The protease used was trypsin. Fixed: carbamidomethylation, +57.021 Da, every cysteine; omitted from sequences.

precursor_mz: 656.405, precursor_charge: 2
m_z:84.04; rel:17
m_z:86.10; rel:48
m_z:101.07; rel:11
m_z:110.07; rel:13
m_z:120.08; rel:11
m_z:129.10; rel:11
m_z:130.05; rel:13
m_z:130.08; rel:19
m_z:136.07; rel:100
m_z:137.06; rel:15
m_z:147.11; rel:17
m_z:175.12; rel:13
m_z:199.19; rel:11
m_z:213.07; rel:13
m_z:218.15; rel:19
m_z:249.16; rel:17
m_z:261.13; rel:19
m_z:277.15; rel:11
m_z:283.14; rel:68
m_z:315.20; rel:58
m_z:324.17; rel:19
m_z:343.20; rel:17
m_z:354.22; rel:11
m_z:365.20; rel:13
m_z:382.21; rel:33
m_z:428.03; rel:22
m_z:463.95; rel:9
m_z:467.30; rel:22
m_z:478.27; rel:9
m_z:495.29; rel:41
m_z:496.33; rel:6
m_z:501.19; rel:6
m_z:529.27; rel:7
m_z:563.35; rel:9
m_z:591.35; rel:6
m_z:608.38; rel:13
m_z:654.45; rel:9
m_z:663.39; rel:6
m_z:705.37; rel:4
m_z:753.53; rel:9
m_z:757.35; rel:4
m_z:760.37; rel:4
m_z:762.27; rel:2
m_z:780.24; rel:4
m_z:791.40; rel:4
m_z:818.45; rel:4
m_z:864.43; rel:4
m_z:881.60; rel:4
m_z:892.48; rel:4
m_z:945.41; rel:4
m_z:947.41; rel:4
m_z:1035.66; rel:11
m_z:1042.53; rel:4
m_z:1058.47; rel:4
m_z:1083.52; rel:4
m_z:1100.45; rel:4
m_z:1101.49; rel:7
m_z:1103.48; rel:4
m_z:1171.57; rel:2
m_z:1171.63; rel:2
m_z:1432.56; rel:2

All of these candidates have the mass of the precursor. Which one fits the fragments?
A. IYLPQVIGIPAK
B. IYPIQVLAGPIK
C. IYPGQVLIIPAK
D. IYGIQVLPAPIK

IYPGQVLIIPAK, labeled C. The counts of b and y ions that match are 5 for A, 3 for B, 8 for C and 3 for D.

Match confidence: 99%
What each peak is: 147.11 y1, 218.15 y2, 315.20 y3, 654.45 y6, 753.53 y7, 881.60 y8, 1035.66 y10, 277.15 b2, 129.10 y1-H2O, 130.08 y1-NH3, 591.35 y11-NH3++, 249.16 a2, 283.14 int(PGQ), 382.21 int(PGQV), 495.29 int(PGQVL), 608.38 int(PGQVLI), 84.04 immonium Q-NH3, 86.10 immonium L/I, 101.07 immonium Q